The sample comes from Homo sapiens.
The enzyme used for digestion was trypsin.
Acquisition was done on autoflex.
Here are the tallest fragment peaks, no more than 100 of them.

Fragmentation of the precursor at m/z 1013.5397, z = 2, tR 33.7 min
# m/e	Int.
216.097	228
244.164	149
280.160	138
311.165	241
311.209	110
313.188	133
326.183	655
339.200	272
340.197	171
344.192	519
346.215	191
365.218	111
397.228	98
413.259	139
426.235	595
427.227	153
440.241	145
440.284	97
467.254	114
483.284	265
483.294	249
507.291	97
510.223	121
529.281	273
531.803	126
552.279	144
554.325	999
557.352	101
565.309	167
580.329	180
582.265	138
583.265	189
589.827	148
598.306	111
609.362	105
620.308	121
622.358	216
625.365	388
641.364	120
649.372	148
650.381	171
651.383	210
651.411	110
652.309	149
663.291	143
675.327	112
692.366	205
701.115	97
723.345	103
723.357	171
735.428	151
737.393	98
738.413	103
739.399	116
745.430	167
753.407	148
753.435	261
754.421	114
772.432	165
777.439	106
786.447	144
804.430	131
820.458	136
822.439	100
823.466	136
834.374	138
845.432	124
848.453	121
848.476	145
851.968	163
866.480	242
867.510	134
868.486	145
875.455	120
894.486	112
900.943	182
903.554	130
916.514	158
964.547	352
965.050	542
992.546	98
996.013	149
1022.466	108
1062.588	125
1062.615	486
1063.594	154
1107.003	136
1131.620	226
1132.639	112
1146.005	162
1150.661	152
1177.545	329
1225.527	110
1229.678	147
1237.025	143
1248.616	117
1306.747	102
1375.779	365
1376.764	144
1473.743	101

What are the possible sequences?
PIQSKPQSPVIQAAAVS[Phospho]PK
Estimated confidence: 99%
Other possibilities: -

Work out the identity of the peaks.
244.16 y2, 311.21 a3, 313.19 y3-H3PO4, 326.18 int QSK-H2O, 339.20 b3, 344.19 int QSK, 426.24 b4, 483.29 y5-H3PO4, 510.22 y4, 531.80 b10 2+, 554.33 b5, 622.36 int PQSPVI, 625.37 y7-H3PO4, 651.38 b6, 652.31 y6, 723.35 y7, 753.44 y8-H3PO4, 834.37 y8-NH3, 848.45 b8-H2O, 866.48 b8, 964.55 p-H3PO4 2+, 965.05 p-H3PO4 2+ isotope, 1062.59 b10, 1062.62 y11-H3PO4, 1063.59 b10 isotope

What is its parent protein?
Brefeldin A-inhibited guanine nucleotide-exchange protein 2 (ARFGEF2, Q9Y6D5), residues 211 to 229.